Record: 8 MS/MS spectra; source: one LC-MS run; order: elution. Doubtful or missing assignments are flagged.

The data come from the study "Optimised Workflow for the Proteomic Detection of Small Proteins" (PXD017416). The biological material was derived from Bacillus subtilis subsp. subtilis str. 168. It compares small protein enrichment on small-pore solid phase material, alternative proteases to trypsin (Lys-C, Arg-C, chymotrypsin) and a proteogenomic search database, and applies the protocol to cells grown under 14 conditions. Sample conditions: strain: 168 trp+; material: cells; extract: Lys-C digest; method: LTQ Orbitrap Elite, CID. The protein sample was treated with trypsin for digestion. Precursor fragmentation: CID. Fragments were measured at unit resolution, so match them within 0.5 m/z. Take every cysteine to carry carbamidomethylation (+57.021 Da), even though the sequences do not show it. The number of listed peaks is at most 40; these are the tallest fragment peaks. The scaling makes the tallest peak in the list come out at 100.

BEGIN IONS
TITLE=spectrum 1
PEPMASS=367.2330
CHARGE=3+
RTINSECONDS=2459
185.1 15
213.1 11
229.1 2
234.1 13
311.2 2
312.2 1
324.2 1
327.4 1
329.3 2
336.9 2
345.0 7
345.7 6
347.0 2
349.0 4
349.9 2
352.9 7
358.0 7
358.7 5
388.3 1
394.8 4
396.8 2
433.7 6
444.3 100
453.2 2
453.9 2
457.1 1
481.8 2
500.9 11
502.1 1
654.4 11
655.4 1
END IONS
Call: VIVLRAVDSK, 0.99
Explained peaks:
* 234.1 = y2
* 349.0 = y3
* 394.8 = y7^2
* 444.3 = y8^2
* 500.9 = y9^2
* 213.1 = b2
* 433.7 = b8^2
* 185.1 = a2

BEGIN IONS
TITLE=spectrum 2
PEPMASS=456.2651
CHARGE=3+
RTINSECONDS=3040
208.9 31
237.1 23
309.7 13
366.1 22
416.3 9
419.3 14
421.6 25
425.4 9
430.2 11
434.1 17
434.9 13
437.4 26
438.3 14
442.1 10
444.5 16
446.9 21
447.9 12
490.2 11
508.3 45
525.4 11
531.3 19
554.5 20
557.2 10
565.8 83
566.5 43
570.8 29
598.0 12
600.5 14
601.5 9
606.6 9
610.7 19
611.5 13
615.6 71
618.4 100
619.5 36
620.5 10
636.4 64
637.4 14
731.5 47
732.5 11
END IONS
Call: HVSIAQLSDRLK, 0.99
Explained peaks:
* 416.3 = y3
* 208.9 = y3^2
* 531.3 = y4
* 618.4 = y5
* 731.5 = y6
* 565.8 = y10^2
* 615.6 = y11^2
* 237.1 = b2
* 437.4 = b4
* 508.3 = b5
* 636.4 = b6
* 554.5 = b10^2
* 309.7 = y5^2 or b6-18^2
* 366.1 = y6^2 or b7-18^2
* 619.5 = y5 isotope
* 637.4 = b6 isotope
* 732.5 = y6 isotope

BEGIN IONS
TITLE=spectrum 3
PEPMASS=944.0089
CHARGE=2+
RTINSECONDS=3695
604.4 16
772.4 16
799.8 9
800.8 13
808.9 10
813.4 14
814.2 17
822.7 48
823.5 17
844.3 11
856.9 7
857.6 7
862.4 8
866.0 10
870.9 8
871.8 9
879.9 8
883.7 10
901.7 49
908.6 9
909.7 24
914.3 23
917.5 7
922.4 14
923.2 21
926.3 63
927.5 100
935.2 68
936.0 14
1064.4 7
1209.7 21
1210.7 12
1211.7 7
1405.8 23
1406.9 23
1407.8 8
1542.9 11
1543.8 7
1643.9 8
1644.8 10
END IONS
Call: ISYGVGVERTFPVHTPK, 0.98
Explained peaks:
* 926.3 = y8
* 844.3 = y15^2
* 1209.7 = b11
* 1405.8 = b13
* 1542.9 = b14
* 1643.9 = b15
* 822.7 = b15^2
* 908.6 = y8-18
* 909.7 = y8-17
* 935.2 = precursor-18^2
* 1210.7 = b11 isotope
* 1406.9 = b13 isotope
* 1543.8 = b14 isotope
* 1644.8 = b15 isotope

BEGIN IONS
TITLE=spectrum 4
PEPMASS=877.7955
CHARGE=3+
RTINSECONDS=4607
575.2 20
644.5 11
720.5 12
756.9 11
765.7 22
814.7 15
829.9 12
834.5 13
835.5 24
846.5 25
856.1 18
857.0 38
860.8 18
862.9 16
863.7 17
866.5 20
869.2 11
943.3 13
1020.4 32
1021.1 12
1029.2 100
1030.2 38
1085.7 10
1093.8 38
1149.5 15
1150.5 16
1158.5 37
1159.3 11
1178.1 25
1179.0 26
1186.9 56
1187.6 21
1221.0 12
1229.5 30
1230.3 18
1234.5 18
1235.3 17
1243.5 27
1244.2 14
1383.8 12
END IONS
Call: QSSVRVLTPYRLEQLNGDEEGIK, 0.90
Explained peaks:
* 575.2 = y5
* 835.5 = y22^3
* 644.5 = b11^2
* 765.7 = b13^2
* 943.3 = b16^2
* 1029.2 = b18^2
* 1093.8 = b19^2
* 1158.5 = b20^2
* 1186.9 = b21^2
* 1243.5 = b22^2 or y22-18^2

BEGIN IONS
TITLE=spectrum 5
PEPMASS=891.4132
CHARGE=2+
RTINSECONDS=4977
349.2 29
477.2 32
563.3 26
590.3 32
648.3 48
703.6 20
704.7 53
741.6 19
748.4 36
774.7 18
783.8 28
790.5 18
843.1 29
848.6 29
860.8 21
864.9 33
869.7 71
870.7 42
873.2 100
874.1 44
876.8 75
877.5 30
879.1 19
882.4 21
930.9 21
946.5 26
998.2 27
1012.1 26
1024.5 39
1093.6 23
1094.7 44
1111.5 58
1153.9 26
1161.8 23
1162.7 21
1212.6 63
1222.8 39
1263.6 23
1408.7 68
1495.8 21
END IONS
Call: NGDSPVTSFSNLAESEK, 0.99
Explained peaks:
* 563.3 = y5
* 790.5 = y7
* 877.5 = y8
* 1024.5 = y9
* 1111.5 = y10
* 1212.6 = y11
* 1408.7 = y13
* 704.7 = y13^2
* 1495.8 = y14
* 748.4 = y14^2
* 882.4 = precursor-18^2

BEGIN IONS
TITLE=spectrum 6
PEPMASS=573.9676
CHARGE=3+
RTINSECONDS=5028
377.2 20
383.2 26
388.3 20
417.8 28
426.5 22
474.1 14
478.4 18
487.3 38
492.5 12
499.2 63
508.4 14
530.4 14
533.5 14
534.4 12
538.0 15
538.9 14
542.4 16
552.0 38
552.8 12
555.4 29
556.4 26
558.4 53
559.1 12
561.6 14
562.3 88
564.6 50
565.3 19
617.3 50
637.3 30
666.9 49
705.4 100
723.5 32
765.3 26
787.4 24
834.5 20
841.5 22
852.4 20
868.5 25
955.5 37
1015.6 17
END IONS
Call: RGYPYQSYFAVLQK, 0.99
Explained peaks:
* 388.3 = y3
* 487.3 = y4
* 558.4 = y5
* 705.4 = y6
* 868.5 = y7
* 955.5 = y8
* 478.4 = y8^2
* 542.4 = y9^2
* 377.2 = b3
* 474.1 = b4
* 637.3 = b5
* 765.3 = b6
* 383.2 = b6^2
* 852.4 = b7
* 1015.6 = b8
* 508.4 = b8^2
* 617.3 = b10^2
* 666.9 = b11^2
* 723.5 = b12^2
* 787.4 = b13^2
* 417.8 = b7-18^2
* 499.2 = b8-18^2

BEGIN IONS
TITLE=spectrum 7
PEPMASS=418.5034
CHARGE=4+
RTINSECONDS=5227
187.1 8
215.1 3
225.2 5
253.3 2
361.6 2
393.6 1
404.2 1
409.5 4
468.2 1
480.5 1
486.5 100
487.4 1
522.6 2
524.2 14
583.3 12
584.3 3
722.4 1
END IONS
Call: TLGRLSSEVAAILRGK, 0.60
Explained peaks:
* 522.6 = y10^2
* 486.5 = y14^3
* 215.1 = b2
* 187.1 = a2 or y2-17
* 524.2 = y15^3 or b5-17

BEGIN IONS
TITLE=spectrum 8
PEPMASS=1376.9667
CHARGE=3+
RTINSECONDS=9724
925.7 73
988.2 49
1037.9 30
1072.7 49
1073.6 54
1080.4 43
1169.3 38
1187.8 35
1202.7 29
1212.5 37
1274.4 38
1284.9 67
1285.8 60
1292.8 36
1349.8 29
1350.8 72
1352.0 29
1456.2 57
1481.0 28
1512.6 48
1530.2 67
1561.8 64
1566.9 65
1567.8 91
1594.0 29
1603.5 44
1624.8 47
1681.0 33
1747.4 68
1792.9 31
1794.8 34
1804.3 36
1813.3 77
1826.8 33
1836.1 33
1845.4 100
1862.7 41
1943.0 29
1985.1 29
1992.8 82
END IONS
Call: CDM[Oxidation]VDDEELLELVEMEVRDLLSEYDFPGDDVPVVK, 0.50; or CDMVDDEELLELVEM[Oxidation]EVRDLLSEYDFPGDDVPVVK, 0.40
The fragments leave the site open.
Explained peaks under the best match:
* 925.7 = y9
* 1072.7 = y10
* 1187.8 = y11
* 1350.8 = y12
* 1566.9 = y14
* 1792.9 = y16
* 1212.5 = y21^2
* 1624.8 = y28^2
* 1804.3 = y31^2
* 1985.1 = y34^2
* 1169.3 = b19^2
* 1794.8 = b30^2
* 1594.0 = b26-18^2
* 1352.0 = y12 isotope